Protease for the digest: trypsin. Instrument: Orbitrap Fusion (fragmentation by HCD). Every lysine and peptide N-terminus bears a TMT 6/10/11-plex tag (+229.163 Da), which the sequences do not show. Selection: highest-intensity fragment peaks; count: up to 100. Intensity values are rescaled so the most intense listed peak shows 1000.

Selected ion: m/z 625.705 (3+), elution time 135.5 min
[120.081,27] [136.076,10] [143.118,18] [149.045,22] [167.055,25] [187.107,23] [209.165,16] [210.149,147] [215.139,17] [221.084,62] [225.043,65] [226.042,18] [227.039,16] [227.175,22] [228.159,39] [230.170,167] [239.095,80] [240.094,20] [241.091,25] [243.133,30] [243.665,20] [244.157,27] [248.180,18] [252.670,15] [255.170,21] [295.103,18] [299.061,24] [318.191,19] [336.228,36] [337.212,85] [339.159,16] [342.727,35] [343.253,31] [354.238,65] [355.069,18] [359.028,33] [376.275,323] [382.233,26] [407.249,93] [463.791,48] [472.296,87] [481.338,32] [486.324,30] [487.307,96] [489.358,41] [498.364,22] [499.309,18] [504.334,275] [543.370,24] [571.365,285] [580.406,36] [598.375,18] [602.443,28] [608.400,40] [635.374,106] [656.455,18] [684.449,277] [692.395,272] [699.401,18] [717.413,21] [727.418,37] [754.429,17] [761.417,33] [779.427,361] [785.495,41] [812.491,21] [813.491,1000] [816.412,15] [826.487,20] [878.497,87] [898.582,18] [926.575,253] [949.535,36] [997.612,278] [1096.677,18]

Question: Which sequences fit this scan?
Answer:
- LEVIELAVSGMQK: very high, 99%

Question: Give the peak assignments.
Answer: 187.11 int VS | 215.14 int IE-CO | 230.17 whole tag | 243.13 int IE | 244.16 y2-NH3++ | 252.67 y2++ | 318.19 y3++ | 343.25 b1 | 376.28 y1 | 472.30 b2 | 486.32 y2-H2O | 487.31 y2-NH3 | 504.33 y2 | 543.37 a3 | 571.37 b3 | 635.37 y3 | 656.46 a4 | 684.45 b4 | 692.40 y4 | 761.42 y5-H2O | 779.43 y5 | 785.50 a5 | 813.49 b5 | 878.50 y6 | 898.58 a6 | 926.58 b6 | 949.54 y7 | 997.61 b7 | 1096.68 b8

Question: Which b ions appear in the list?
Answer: b1, b2, b3, b4, b5, b6, b7 and b8.